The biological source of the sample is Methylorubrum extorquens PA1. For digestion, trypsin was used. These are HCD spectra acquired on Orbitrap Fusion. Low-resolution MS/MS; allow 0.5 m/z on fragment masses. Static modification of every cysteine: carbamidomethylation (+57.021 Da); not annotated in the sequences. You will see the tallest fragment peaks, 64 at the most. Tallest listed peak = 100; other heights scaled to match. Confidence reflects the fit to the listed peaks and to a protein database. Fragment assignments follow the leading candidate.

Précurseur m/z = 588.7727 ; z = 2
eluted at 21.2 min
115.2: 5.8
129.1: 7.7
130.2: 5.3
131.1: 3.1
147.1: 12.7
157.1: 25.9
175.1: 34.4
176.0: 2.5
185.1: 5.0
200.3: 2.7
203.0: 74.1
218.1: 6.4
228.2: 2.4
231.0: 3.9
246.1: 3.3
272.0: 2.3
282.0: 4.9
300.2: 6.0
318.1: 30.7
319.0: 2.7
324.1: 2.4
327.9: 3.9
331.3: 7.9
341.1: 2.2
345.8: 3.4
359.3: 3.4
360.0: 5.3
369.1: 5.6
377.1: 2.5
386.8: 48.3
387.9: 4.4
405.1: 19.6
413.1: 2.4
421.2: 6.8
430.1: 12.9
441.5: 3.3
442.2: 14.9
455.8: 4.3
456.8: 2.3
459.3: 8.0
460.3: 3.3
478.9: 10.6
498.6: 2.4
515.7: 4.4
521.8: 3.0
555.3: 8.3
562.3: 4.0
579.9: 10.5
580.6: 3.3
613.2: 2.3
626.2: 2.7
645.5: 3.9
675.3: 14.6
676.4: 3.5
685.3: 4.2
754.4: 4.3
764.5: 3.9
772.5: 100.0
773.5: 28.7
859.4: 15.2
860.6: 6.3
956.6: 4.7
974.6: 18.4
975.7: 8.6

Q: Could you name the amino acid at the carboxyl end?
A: K (lysine).

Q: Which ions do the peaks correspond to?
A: y1 +K = 147.1, y2 +A = 218.1, y3 +L = 331.3, y4 +Q = 459.3, y6 +SE = 675.3, y7 +P = 772.5, y7^2 = 386.8, y8 +S = 859.4, y8^2 = 430.1, y9 +D = 974.6, b2 +SD = 203.0, b3 +D = 318.1, b4 +S = 405.1, y1-18 = 129.1, y4-17 = 442.2, y7-18 = 754.4, y9-18^2 = 478.9, b2-18 = 185.1, b3-18 = 300.2, a2 = 175.1, a4 = 377.1, precursor-18^2 = 579.9, y4 isotope = 460.3, y6 isotope = 676.4, y7 isotope = 773.5, y8 isotope = 860.6, y9 isotope = 975.7

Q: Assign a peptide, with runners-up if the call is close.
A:
  SDDSPSEQLAK (confidence 0.99)

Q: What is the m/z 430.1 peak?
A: m/z 430.1 is y8^2: the last 8 residues (SPSEQLAK), charge 2+.

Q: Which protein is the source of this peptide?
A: Uncharacterized protein (KEC54_02080, A0A2N9AZ30), residues 2 to 12 (other genes whose proteins hold it: 1).

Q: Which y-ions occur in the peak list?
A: y1, y2, y3, y4, y6, y7, y8 and y9.